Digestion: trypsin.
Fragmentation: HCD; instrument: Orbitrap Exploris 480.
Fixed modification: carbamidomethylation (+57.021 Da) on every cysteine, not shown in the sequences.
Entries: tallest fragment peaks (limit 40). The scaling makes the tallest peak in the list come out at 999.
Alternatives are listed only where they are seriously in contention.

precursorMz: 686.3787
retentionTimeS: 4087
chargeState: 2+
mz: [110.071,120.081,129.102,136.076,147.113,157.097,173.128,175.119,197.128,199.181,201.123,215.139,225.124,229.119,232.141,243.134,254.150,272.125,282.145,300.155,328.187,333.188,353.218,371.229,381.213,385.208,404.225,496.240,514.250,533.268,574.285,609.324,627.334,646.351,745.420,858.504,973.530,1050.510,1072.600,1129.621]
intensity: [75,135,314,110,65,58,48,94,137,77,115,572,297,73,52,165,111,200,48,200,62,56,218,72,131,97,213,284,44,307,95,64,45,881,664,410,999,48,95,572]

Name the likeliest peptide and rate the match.
ELGVDLVIEATGR (prob. 0.99)

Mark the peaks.
175.12 [y1 +R], 232.14 [y2 +G], 333.19 [y3 +T], 404.23 [y4 +A], 533.27 [y5 +E], 646.35 [y6 +I], 745.42 [y7 +V], 858.50 [y8 +L], 973.53 [y9 +D], 1072.60 [y10 +V], 1129.62 [y11 +G], 243.13 [b2 +EL], 300.16 [b3 +G], 514.25 [b5 +VD], 627.33 [b6 +L], 225.12 [b2-H2O], 282.15 [b3-H2O], 381.21 [b4-H2O], 496.24 [b5-H2O], 609.32 [b6-H2O], 215.14 [a2], 129.10 [internal GV-CO], 157.10 [internal GV], 201.12 [internal DL-CO], 229.12 [internal DL], 272.13 [internal GVD], 328.19 [internal VDL], 385.21 [internal LGVD]

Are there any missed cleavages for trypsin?
No missed sites.

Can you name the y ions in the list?
y1, y2, y3, y4, y5, y6, y7, y8, y9, y10 and y11.